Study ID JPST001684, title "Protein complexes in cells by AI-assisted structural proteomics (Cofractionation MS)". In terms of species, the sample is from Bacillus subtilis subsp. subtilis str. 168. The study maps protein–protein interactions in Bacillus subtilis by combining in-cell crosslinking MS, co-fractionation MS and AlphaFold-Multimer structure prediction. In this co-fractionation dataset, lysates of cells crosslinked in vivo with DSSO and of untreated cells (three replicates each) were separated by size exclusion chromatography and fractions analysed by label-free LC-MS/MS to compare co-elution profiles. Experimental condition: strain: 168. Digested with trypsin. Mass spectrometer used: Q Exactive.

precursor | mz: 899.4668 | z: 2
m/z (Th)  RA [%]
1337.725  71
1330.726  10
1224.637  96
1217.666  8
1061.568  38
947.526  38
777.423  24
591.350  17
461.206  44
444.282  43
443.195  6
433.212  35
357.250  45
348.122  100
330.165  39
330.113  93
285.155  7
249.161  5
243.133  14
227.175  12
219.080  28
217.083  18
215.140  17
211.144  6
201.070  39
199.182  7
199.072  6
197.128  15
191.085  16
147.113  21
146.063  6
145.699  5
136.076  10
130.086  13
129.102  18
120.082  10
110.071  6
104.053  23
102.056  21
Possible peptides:
#1 MSEIIYNGLWFSPLK (0.99)
Chemical formula: C86H128N18O22S; Precursor mass error: +1.1 ppm; Backbone bonds with an ion: 11 of 14; Taxon: Bacillus subtilis; Observed mass: 1796.919 Da; Residues the ladder does not order: M1-S2, G8-L9, P13-L14
Fragment annotation:
b3: 348.122
y10: 1224.637
b3-H2O: 330.113
y11: 1337.725
y3: 357.250
b4: 461.206
y4: 444.282
b2-H2O: 201.070
SEI internal: 330.165
y8: 947.526
y9: 1061.568
a4: 433.212
b2: 219.080
y6: 777.423
Imm-M: 104.053
y1: 147.113
Imm-E: 102.056
y1-H2O: 129.102
SE internal: 217.083
y5: 591.350
EI-CO internal: 215.140
a2: 191.085
EI internal: 243.133
y1-NH3: 130.086
II internal: 227.175
Imm-F: 120.082
Imm-Y: 136.076
II-CO internal: 199.182
NGL internal: 285.155
b4-H2O: 443.195
SE-H2O internal: 199.072
PL internal: 211.144